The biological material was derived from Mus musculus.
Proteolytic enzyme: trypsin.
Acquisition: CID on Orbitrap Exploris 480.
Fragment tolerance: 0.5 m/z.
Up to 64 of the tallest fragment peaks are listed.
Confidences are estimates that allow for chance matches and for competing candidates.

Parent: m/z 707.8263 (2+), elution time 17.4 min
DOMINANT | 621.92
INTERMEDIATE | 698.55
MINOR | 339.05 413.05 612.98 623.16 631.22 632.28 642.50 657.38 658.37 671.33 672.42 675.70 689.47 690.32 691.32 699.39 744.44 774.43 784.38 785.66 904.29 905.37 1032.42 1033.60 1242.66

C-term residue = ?
Histidine, H.

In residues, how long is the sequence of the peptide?
Residue count: 13.

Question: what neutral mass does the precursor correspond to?
Evaluating 2 × (m/z − 1.00728) gives 1413.638 Da.

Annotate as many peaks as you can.
y6 631.22, y8 +C(+57.02)I 904.29, y9 +Q 1032.42, y11^2+ +PL 621.92, b6 671.33, b7 +I 784.38, y11-18^2+ 612.98, y6 iso1 632.28, y8 iso1 905.37, y9 iso1 1033.60

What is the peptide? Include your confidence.
  TAPLQC(+57.02)ISMAEGH, 99%

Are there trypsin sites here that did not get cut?
No, none.

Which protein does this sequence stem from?
Kinesin-like protein KIF21B (Kif21b, Q9QXL1), residues 1297 to 1309.

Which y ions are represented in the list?
y6, y8, y9 and y11.

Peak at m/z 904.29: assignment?
Peak m/z 904.29 -> y8: the last 8 residues (CISMAEGH), charge 1+.